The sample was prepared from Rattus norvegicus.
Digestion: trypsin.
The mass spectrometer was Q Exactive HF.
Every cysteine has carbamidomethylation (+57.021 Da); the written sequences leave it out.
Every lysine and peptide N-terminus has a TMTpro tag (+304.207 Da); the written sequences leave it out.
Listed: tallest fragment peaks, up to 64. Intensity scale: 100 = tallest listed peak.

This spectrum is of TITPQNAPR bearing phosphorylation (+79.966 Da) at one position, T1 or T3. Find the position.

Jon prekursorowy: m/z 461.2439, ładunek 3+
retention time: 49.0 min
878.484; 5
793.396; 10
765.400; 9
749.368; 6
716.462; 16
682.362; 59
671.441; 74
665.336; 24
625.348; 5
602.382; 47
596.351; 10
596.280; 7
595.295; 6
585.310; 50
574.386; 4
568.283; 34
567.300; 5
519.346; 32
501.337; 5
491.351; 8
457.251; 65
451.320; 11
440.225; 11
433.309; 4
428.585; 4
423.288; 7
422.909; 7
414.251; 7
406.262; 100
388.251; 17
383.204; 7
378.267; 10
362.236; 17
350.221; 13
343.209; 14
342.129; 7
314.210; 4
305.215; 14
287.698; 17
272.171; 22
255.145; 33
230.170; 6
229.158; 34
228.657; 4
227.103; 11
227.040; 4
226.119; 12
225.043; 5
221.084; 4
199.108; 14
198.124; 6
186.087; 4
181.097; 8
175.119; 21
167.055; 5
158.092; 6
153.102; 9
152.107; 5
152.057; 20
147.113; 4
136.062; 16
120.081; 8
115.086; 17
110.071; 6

Take b1 at 406.262 and b2 at 519.346: this evidence fits T3 and not T1. The answer is T3, corresponding to TIT[Phospho]PQNAPR.

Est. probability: 99%
Fragment assignments: b1 at 406.262, y4 at 457.251, y6 at 682.362, y5 at 585.310, b3-98 at 602.382, y5-17 at 568.283, y2-17 at 255.145, b2 at 519.346, y6-17 at 665.336, y2 at 272.171, y1 at 175.119, y3 at 343.209, tag ion at 305.215, int PQ at 226.119, y4-17 at 440.225, a1 at 378.267, y7-98 at 765.400, a2 at 491.351, y7-98^2 at 383.204, int PQ-28 at 198.124, y1-17 at 158.092, y8-98 at 878.484, b2-18 at 501.337, prec-98^3 at 428.585, int NA at 186.087